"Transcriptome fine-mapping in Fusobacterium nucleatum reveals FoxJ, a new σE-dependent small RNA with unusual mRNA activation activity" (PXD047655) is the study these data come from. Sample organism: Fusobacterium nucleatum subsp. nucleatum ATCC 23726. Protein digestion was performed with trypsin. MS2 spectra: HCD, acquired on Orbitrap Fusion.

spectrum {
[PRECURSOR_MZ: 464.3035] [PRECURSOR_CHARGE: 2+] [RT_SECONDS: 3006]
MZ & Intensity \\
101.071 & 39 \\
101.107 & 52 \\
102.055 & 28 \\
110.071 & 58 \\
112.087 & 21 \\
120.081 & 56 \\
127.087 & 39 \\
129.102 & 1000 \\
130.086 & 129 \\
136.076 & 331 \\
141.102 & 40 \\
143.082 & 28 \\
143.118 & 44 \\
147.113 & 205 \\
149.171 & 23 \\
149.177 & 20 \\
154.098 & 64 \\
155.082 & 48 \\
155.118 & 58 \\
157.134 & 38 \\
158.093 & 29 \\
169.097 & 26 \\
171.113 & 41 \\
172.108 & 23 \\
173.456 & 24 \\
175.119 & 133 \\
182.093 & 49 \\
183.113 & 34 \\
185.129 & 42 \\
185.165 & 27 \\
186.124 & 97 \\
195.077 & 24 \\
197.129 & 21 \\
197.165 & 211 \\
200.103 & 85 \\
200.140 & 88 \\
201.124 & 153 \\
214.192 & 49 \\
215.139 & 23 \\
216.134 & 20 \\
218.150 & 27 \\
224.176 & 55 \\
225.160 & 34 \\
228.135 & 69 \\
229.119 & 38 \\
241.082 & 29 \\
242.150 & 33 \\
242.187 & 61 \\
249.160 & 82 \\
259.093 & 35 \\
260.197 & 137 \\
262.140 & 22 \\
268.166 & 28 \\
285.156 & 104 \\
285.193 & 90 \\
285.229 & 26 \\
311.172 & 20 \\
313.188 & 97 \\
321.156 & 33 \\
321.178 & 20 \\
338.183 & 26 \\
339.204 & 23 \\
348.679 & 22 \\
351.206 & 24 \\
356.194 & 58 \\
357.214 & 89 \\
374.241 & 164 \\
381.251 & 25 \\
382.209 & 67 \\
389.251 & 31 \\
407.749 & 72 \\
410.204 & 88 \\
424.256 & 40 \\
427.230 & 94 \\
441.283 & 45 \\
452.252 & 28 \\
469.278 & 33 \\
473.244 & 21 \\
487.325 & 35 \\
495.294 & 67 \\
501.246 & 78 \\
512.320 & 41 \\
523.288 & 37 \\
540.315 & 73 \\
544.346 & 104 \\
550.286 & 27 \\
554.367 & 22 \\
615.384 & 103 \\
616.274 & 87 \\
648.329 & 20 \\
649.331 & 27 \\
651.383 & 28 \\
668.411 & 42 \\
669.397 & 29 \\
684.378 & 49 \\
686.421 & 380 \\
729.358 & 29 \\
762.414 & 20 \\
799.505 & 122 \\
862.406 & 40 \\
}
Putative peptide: KIAAGLNLK
Match confidence: 99%
Other contenders: none found
Modifications: none; Formula: C42H78N12O11; Theoretical neutral mass: 926.5913 Da; Precursor mass error: +1.2 ppm; Explained intensity: 48%; Bonds covered: 8 of 8; Protein match: Cell shape-determining protein MreB (ppx, D5RDX3); Species: Fusobacterium nucleatum; Precursor neutral mass: 926.592 Da; Residues the ladder does not order: none
Fragment assignments: 147.113 y1, 260.197 y2, 374.241 y3, 487.325 y4, 544.346 y5, 615.384 y6, 686.421 y7, 799.505 y8, 242.187 b2, 441.283 b5, 554.367 b6, 668.411 b7, 129.102 y1-H2O, 130.086 y1-NH3, 357.214 y3-NH3, 669.397 y7-NH3, 224.176 b2-H2O, 225.160 b2-NH3, 424.256 b5-NH3, 651.383 b7-NH3, 101.107 a1, 214.192 a2, 285.229 a3, 200.103 int AAG, 242.150 int AGL, 285.156 int GLN, 313.188 int IAAG, 356.194 int AGLN